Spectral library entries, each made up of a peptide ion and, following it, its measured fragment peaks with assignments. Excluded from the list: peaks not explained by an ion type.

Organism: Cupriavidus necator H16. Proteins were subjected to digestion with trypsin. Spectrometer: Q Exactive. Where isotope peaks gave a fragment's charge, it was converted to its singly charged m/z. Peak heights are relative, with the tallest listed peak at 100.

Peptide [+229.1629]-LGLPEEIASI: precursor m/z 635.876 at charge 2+
102.056	22	immonium E
132.103	16	y1
141.067	1	int AS-18
157.135	3	int IA-28
159.078	11	int AS
183.151	2	int LP-28
185.130	3	int IA
199.109	4	int PE-28
201.125	6	y2-18
211.146	2	int LP
215.140	3	int EI-28
219.136	25	y2
227.104	12	int PE
230.172	23	cleaved tag
243.136	3	int EI
272.162	5	y3-18
290.173	2	y3
315.261	4	a1
338.136	3	int PEE-18
343.257	9	b1
356.148	16	int PEE
400.278	21	b2
485.368	17	a3
513.363	82	b3
610.417	8	b4
711.461	6	a5
739.458	43	b5
840.506	21	a6
850.491	1	b6-18
868.501	100	b6
953.590	4	a7
981.583	8	b7
1052.618	3	b8
1121.642	2	b9-18
Estimated probability: 99%

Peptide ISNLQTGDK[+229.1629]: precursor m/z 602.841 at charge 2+
101.072	13	immonium Q
173.057	4	int GD
173.129	10	a2
183.114	12	b2-18
184.072	3	int SN-18
200.140	34	int NL-28
201.124	17	b2
202.083	37	int SN
212.104	5	int QT-18
214.156	3	int LQ-28
228.135	11	int NL
230.115	5	int QT
230.171	91	cleaved tag
242.151	11	int LQ
297.157	31	b3-18
298.141	6	b3-17
315.168	57	b3
356.194	3	int NLQ
376.277	93	y1
400.257	9	a4
428.251	11	b4
443.226	3	int SNLQ
491.304	16	y2
548.325	58	y3
593.840	3	p-18^2
631.362	6	y4-18
649.373	100	y4
759.422	22	y5-18
760.405	33	y5-17
777.431	37	y5
890.517	11	y6
1004.556	3	y7
1091.590	3	y8
Estimated probability: 99%

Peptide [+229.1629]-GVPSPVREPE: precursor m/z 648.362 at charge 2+
102.056	32	immonium E
112.088	5	immonium R-17
148.061	2	y1
230.172	53	cleaved tag
245.115	13	y2
259.199	3	a1
287.194	19	b1
358.267	21	a2
386.263	23	b2
530.259	2	y4
552.337	3	b4-18
570.349	14	b4
726.379	2	y6
738.473	2	a6
766.470	3	b6
813.418	2	y7
894.575	3	a7
905.546	3	b7-17
910.467	26	y8
922.572	14	b7
1023.621	12	a8
1034.587	3	b8-17
1051.616	9	b8
1148.669	3	b9
1295.722	100	p
Estimated probability: 99%

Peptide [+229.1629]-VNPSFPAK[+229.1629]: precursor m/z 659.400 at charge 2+
120.082	4	immonium F
230.172	100	cleaved tag
301.246	29	a1
329.240	35	b1
376.278	22	y1
415.290	7	a2
443.284	35	b2
447.315	4	y2
526.355	1	y3-18
540.337	3	b3
544.368	62	y3
599.374	3	a4
609.357	2	b4-18
627.369	10	b4
691.436	12	y4
746.442	11	a5
756.428	2	b5-18
774.438	12	b5
778.468	6	y5
875.522	27	y6
914.534	2	a7
942.526	2	b7
989.566	12	y7
Estimated probability: 99%